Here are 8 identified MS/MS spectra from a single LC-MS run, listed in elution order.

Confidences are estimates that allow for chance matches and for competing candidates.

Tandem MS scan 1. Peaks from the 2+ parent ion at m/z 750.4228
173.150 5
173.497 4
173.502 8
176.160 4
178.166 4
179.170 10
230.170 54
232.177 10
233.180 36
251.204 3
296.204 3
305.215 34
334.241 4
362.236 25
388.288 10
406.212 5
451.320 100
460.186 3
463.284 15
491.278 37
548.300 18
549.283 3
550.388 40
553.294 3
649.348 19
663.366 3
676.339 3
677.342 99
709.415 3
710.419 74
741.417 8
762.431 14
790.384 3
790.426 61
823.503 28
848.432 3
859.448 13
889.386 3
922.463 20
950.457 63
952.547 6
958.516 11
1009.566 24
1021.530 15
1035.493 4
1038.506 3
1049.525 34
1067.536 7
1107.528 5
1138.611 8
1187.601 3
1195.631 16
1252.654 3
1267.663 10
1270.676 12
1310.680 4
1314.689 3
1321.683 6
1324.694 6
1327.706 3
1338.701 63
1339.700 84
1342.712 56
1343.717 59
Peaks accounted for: [(305.215, "cleaved tag"), (334.241, "a1"), (362.236, "b1"), (451.320, "y1"), (460.186, "internal GEIC[Carbamidomethyl]"), (463.284, "a2"), (491.278, "b2"), (548.300, "b3"), (550.388, "y2"), (649.348, "a4"), (677.342, "b4"), (710.419, "y3"), (741.417, "p-H2O^2"), (762.431, "a5"), (790.426, "b5"), (823.503, "y4"), (922.463, "a6"), (950.457, "b6"), (952.547, "y5"), (1009.566, "y6"), (1021.530, "a7"), (1049.525, "b7"), (1138.611, "y7")]
Match: [TMTpro]-GEGEIC[Carbamidomethyl]VK[TMTpro] - high, 99%
Source protein: Long-chain-fatty-acid--CoA ligase 6 (Acsl6, P33124)
Species: Rattus norvegicus
Order not fixed by the main ion series: none

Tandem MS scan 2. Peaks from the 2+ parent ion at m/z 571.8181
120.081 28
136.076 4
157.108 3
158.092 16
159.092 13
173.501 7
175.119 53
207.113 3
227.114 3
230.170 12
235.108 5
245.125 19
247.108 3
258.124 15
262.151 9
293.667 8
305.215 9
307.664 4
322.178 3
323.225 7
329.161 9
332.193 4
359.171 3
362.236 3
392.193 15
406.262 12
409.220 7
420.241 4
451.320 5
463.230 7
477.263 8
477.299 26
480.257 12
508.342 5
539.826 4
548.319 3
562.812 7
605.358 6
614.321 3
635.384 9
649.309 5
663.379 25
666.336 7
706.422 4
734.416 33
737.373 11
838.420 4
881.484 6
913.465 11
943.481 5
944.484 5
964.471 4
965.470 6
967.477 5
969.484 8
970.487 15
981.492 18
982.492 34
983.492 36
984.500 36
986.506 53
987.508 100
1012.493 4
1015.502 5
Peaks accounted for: [(120.081, "imm(F)"), (157.108, "y1-H2O"), (158.092, "y1-NH3"), (159.092, "imm(W)"), (175.119, "y1"), (245.125, "y2-NH3"), (262.151, "y2"), (305.215, "cleaved tag"), (329.161, "internal AWA"), (392.193, "y3-NH3"), (406.262, "b1"), (409.220, "y3"), (463.230, "y4-NH3"), (477.299, "b2"), (480.257, "y4"), (562.812, "p-H2O^2"), (635.384, "a3"), (649.309, "y5-NH3"), (663.379, "b3"), (666.336, "y5"), (706.422, "a4"), (734.416, "b4"), (737.373, "y6"), (881.484, "b5")]
Match: [TMTpro]-TAWAFSR - high, 99%
Source protein: Lactoylglutathione lyase (Glo1, Q6P7Q4)
Species: Rattus norvegicus
Order not fixed by the main ion series: none

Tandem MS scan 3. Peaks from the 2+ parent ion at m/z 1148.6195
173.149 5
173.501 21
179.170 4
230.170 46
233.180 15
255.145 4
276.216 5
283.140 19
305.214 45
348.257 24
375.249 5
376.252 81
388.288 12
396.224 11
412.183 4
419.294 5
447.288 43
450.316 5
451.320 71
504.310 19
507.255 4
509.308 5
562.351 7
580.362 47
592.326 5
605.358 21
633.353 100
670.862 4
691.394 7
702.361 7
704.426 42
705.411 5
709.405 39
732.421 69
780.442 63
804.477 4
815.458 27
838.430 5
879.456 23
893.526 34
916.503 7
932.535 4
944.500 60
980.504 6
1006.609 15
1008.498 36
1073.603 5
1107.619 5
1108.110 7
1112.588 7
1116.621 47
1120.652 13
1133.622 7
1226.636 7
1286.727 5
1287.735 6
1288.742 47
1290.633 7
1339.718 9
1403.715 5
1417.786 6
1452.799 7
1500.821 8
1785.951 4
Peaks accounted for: [(283.140, "internal PAN"), (305.214, "cleaved tag"), (348.257, "a1"), (376.252, "b1"), (396.224, "internal PANL"), (412.183, "internal EPAN"), (419.294, "a2"), (447.288, "b2"), (451.320, "y1"), (504.310, "b3"), (509.308, "internal PANLL"), (562.351, "y2-H2O"), (580.362, "y2"), (605.358, "a4"), (633.353, "b4"), (691.394, "y3-H2O"), (704.426, "a5"), (709.405, "y3"), (732.421, "b5"), (780.442, "y4"), (815.458, "b6-CH4SO"), (879.456, "b6"), (893.526, "y5"), (944.500, "b7-CH4SO"), (980.504, "a7"), (1006.609, "y6"), (1008.498, "b7"), (1112.588, "b9-CH4SO"), (1116.621, "p-CH4SO^2"), (1120.652, "y7"), (1226.636, "b10-CH4SO"), (1288.742, "y9"), (1290.633, "b10"), (1339.718, "b11-CH4SO"), (1403.715, "b11"), (1417.786, "y10"), (1452.799, "b12-CH4SO"), (1500.821, "y11-CH4SO"), (1785.951, "y14-CH4SO")]
Match: [TMTpro]-AAGEVM[Oxidation]EPANLLAEEK[TMTpro] - high, 99%
Source protein: V-type proton ATPase subunit D (Atp6v1d, A0A8I6A161)
Species: Rattus norvegicus
Order not fixed by the main ion series: P8-A9

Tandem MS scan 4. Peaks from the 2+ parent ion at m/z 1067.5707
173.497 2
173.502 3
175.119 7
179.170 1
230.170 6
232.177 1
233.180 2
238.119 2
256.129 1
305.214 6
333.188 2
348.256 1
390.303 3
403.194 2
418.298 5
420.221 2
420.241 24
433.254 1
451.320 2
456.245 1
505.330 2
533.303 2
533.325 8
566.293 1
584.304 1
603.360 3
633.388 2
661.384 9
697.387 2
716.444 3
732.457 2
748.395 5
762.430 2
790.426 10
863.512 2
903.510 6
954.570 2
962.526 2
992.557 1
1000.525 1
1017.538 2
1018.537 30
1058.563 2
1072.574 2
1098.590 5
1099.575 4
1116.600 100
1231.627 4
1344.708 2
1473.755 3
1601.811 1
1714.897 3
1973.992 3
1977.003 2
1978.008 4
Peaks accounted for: [(175.119, "y1"), (238.119, "internal PGT-H2O"), (256.129, "internal PGT"), (305.214, "cleaved tag"), (333.188, "y3"), (403.194, "y4-NH3"), (420.221, "y4"), (420.241, "b1"), (456.245, "internal PGTIS"), (505.330, "a2"), (533.303, "y5"), (533.325, "b2"), (584.304, "internal PGTISQ"), (633.388, "a3"), (661.384, "b3"), (748.395, "y7"), (762.430, "a4"), (790.426, "b4"), (903.510, "b5"), (962.526, "y9"), (1000.525, "b6-H2O"), (1018.537, "b6"), (1058.563, "p-H2O^2"), (1098.590, "y11-H2O"), (1099.575, "y11-NH3"), (1116.600, "y11"), (1231.627, "y12"), (1344.708, "y13")]
Match: [TMTpro]-DLQELDPGTISQISSAR - high, 99%
Source protein: Microtubule-actin crosslinking factor 1 (Macf1, M9MMM9)
Species: Rattus norvegicus
Order not fixed by the main ion series: P7-G8, T9-I10, S11-Q12, S15-A16

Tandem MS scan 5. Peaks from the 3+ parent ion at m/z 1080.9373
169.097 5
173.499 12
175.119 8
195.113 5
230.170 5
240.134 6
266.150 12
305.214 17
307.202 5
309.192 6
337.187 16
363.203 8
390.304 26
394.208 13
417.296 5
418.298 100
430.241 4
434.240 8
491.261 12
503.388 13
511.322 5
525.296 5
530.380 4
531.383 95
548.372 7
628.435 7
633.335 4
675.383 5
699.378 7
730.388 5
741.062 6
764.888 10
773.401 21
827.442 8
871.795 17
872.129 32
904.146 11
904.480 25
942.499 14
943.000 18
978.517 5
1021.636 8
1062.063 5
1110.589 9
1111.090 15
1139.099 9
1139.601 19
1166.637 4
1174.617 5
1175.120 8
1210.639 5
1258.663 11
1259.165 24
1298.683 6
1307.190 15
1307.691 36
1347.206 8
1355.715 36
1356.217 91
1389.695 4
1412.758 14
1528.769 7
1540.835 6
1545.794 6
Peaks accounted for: [(169.097, "internal PA"), (175.119, "y1"), (195.113, "internal PP"), (240.134, "internal PAA"), (266.150, "internal PPA"), (305.214, "cleaved tag"), (337.187, "internal PPAA"), (363.203, "internal PPPA"), (390.304, "a1"), (394.208, "internal PPAAG"), (418.298, "b1"), (430.241, "y4"), (434.240, "internal PPPAA"), (491.261, "internal PPPAAG"), (503.388, "a2"), (525.296, "y10^2"), (531.383, "b2"), (628.435, "b3"), (699.378, "y7"), (764.888, "y15-NH3^2"), (773.401, "y15^2"), (871.795, "y28^3"), (872.129, "y28^3+i"), (904.146, "y29^3"), (904.480, "y29^3+i"), (942.499, "y19^2"), (943.000, "y19^2+i"), (1021.636, "b8"), (1062.063, "y22^2"), (1110.589, "y23^2"), (1111.090, "y23^2+i"), (1139.099, "y24^2"), (1139.601, "y24^2+i"), (1174.617, "y25^2"), (1175.120, "y25^2+i"), (1258.663, "y27^2"), (1259.165, "y27^2+i"), (1298.683, "y28-NH3^2"), (1307.190, "y28^2"), (1307.691, "y28^2+i"), (1347.206, "y29-NH3^2"), (1355.715, "y29^2"), (1356.217, "y29^2+i"), (1528.769, "y15-NH3"), (1545.794, "y15")]
Match: [TMTpro]-LLPPPAAGPPAAPAAVPPAAC[Carbamidomethyl]PPRPTAPASR - fairly high, 90%
Source protein: Serine/threonine-protein kinase SIK3 (Sik3, M0RD40)
Species: Rattus norvegicus
Order not fixed by the main ion series: P5-A6, P10-A12, P13-V16, P17-C21, P22-R24, P25-A27, P28-S30

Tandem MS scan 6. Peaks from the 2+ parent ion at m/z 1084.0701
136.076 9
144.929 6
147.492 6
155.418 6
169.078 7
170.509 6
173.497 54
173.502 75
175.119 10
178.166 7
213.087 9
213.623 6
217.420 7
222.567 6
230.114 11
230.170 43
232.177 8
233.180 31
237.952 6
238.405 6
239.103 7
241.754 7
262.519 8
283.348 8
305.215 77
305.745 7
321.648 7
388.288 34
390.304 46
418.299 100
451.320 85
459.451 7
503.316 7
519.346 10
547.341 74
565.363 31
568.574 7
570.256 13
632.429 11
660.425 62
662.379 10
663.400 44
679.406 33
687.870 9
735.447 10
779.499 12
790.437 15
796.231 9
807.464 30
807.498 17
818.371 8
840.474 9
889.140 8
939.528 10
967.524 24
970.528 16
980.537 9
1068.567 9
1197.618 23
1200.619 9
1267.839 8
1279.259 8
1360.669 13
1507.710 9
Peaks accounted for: [(136.076, "imm(Y)"), (305.215, "cleaved tag"), (390.304, "a1"), (418.299, "b1"), (451.320, "y1"), (519.346, "a2"), (547.341, "b2"), (565.363, "y2"), (632.429, "a3"), (660.425, "b3"), (662.379, "y3-NH3"), (679.406, "y3"), (779.499, "a4"), (790.437, "y4-NH3"), (807.464, "y4"), (807.498, "b4"), (939.528, "a5"), (967.524, "b5"), (970.528, "y5"), (1068.567, "b6"), (1197.618, "b7"), (1200.619, "y7"), (1360.669, "b8"), (1507.710, "y9")]
Match: [TMTpro]-IELFC[Carbamidomethyl]TEYQNNK[TMTpro] - high, 99%
Source protein: COMM domain-containing protein 3 (Commd3, Q6P9U3)
Species: Rattus norvegicus
Order not fixed by the main ion series: none

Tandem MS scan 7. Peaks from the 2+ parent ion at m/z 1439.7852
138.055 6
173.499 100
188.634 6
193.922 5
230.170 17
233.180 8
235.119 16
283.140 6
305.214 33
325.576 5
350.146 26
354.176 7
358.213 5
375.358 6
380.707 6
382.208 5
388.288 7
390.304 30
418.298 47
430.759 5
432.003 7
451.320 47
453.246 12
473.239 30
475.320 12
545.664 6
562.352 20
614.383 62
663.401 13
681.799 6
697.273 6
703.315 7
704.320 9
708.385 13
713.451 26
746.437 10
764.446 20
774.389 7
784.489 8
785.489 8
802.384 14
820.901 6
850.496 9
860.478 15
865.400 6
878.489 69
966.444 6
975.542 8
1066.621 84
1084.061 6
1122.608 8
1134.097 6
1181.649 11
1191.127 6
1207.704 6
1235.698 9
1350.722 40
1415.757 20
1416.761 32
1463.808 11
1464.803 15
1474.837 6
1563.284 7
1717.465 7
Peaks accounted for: [(235.119, "internal PH"), (283.140, "internal PNA"), (305.214, "cleaved tag"), (350.146, "internal PHD"), (354.176, "internal PNAA"), (358.213, "internal PFL"), (390.304, "a1"), (418.298, "b1"), (451.320, "y1"), (453.246, "internal PNAAV"), (473.239, "internal PFLD"), (475.320, "b2"), (562.352, "b3"), (614.383, "y2"), (663.401, "b4"), (708.385, "y10^2"), (713.451, "y3"), (746.437, "b5-H2O"), (764.446, "b5"), (784.489, "y4"), (785.489, "y4+i"), (850.496, "a6"), (860.478, "b6-H2O"), (878.489, "b6"), (975.542, "b7"), (1066.621, "y7"), (1122.608, "b8"), (1181.649, "y8"), (1207.704, "a9"), (1235.698, "b9"), (1350.722, "b10"), (1415.757, "y10"), (1416.761, "y10+i"), (1463.808, "b11"), (1464.803, "b11+i")]
Match: [TMTpro]-IGSTTNPFLDIPHDPNAAVYK[TMTpro] - high, 99%
Source protein: Pleckstrin and Sec7 domain containing 3 (Psd3, A0A8I5Y8H6)
Species: Rattus norvegicus
Order not fixed by the main ion series: P12-H13, P15-A17

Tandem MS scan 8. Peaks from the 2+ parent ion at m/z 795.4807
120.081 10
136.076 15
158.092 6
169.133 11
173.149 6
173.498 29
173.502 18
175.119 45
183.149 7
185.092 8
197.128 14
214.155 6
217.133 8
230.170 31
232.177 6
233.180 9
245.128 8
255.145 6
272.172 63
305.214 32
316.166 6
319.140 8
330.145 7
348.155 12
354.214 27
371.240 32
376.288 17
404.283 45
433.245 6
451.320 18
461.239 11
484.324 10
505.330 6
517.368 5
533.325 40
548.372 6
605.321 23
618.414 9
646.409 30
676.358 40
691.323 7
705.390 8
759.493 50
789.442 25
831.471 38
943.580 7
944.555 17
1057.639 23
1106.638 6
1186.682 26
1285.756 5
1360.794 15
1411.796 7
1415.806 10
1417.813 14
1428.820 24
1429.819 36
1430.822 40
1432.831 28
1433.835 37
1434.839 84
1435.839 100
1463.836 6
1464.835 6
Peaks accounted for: [(136.076, "imm(Y)"), (158.092, "y1-NH3"), (175.119, "y1"), (305.214, "cleaved tag"), (330.145, "internal PSY-H2O"), (348.155, "internal PSY"), (354.214, "y3-NH3"), (371.240, "y3"), (376.288, "a1"), (404.283, "b1"), (461.239, "internal LPSY"), (484.324, "y4"), (505.330, "a2"), (533.325, "b2"), (618.414, "a3"), (646.409, "b3"), (759.493, "b4"), (831.471, "y7"), (943.580, "b6"), (944.555, "y8"), (1057.639, "y9"), (1106.638, "b7"), (1186.682, "y10")]
Match: [TMTpro]-VEILPSYIPVR - high, 98%
Order not fixed by the main ion series: P5-S6, P9-V10

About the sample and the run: Organism of origin: Rattus norvegicus. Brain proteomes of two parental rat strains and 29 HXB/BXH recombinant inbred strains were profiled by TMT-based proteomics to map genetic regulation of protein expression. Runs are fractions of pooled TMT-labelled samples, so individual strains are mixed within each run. Sample details: material: whole brain. The protease used was trypsin. Setup: Orbitrap Fusion, HCD.